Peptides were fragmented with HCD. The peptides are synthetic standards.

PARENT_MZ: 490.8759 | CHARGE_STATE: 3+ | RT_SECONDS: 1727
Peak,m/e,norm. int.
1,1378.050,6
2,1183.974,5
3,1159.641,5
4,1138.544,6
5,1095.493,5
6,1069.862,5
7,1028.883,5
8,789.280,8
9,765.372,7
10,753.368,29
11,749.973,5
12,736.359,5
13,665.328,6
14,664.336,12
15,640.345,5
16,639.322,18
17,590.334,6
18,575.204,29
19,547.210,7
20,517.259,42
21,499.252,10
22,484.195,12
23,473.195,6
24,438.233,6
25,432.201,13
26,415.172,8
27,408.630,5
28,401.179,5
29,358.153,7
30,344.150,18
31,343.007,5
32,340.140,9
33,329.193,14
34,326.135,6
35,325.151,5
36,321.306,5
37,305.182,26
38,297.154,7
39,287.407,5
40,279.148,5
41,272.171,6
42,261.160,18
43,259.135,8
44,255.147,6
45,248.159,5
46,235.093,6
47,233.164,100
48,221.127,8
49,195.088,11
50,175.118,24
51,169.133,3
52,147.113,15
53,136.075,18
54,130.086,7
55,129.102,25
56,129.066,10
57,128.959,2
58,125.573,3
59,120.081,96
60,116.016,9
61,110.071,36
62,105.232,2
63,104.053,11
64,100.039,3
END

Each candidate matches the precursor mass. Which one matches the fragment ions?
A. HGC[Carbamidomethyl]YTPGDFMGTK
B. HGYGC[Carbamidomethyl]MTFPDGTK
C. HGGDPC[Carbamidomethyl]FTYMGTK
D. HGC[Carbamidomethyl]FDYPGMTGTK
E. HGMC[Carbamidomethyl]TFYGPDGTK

B fits best. The counts of b and y ions that match are 4 for A, 11 for B, 4 for C, 4 for D and 6 for E.

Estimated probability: 99%
Ions assigned:
- y1+, 147.113
- y2+, 248.159
- y3+, 305.182
- y5+, 517.259
- y5++, 259.135
- y6+, 664.336
- y7+, 765.372
- b2+, 195.088
- b3+, 358.153
- b4+, 415.172
- b5+, 575.204
- y1-H2O+, 129.102
- y1-NH3+, 130.086
- y5-H2O+, 499.252
- b3-H2O+, 340.140
- b7-H2O+, 789.280
- a5+, 547.210
- M immonium, 104.053
- H immonium, 110.071
- F immonium, 120.081
- Y immonium, 136.075